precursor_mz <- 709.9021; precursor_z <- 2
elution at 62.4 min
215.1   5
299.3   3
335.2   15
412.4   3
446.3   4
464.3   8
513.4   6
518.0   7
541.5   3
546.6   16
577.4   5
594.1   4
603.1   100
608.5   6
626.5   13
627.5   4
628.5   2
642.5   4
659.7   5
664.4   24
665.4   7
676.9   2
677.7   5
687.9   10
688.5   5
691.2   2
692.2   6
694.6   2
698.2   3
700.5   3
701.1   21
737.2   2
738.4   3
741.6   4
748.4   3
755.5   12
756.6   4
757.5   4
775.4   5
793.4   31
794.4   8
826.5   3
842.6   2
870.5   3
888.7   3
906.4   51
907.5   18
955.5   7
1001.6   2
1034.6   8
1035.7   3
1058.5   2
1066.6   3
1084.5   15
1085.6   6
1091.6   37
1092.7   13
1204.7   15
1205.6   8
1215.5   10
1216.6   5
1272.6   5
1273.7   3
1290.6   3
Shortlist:
  TLLGKLESLEMGK [99%]
Modifications: none
Monoisotopic mass: 1417.7851 Da
Annotated peaks: 603.1 [y11++], 906.4 [y8+], 1091.6 [y10+], 793.4 [y7+], 664.4 [y6+], 701.1 [precursor-H2O++], 907.5 [y8+ M+1], 546.6 [y10++], 335.2 [y3+], 1084.5 [b10+], 1204.7 [y11+], 626.5 [b6+], 1092.7 [y10+ M+1], 755.5 [b7+], 1215.5 [b11+], 1205.6 [y11+ M+1], 1034.6 [y9+], 464.3 [y4+], 794.4 [y7+ M+1], 955.5 [b9+], 665.4 [y6+ M+1], 1085.6 [b10+ M+1], 608.5 [b6-H2O+], 513.4 [b5+], 775.4 [y7-H2O+], 1216.6 [b11+ M+1], 215.1 [b2+], 1272.6 [b12+], 577.4 [y5+], 756.6 [b7+ M+1], 446.3 [y4-H2O+], 627.5 [b6+ M+1], 738.4 [b7-NH3+], 1035.7 [y9+ M+1], 1066.6 [b10-H2O+], 1273.7 [b12+ M+1], 842.6 [b8+]

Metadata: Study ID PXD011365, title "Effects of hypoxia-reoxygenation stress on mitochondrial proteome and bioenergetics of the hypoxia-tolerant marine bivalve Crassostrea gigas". Source organism: Magallana gigas. The sample: material: gill mitochondria. Cleaved with trypsin. The technique used to fragment the peptides was CID. Fragment m/z values are accurate only to about 0.5.